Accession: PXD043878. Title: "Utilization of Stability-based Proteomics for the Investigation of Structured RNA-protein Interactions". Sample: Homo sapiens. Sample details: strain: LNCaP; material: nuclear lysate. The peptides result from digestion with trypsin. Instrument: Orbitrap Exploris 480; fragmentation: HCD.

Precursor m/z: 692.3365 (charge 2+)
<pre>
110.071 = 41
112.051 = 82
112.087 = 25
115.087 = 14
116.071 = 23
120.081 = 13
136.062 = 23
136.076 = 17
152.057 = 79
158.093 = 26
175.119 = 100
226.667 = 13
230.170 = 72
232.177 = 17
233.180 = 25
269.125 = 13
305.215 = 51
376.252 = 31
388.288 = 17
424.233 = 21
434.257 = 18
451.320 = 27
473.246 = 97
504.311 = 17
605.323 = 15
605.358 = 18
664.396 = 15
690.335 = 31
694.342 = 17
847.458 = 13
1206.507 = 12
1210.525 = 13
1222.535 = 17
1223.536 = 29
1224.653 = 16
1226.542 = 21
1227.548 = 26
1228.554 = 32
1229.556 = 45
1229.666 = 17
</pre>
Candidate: (+304.21)-EMEQQMQR
Assignment confidence: 85%
Molecular formula: C49[13C]7H95N15[15N]2O19S2 | Precursor mass error: -1.6 ppm | Bonds covered: 3 of 7 | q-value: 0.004 | Source protein: Carnitine O-palmitoyltransferase 1, liver isoform (CPT1A, P50416) | Location: 358-365 | Precursor neutral mass: 1382.658 Da | Order not shown by the fragments: M2-E3, Q4-Q7
Labelled peaks: 175.119 y1; 690.335 y5; 434.257 b1; 694.342 b3; 158.093 y1-17; 112.087 immonium R-17; 305.215 cleaved tag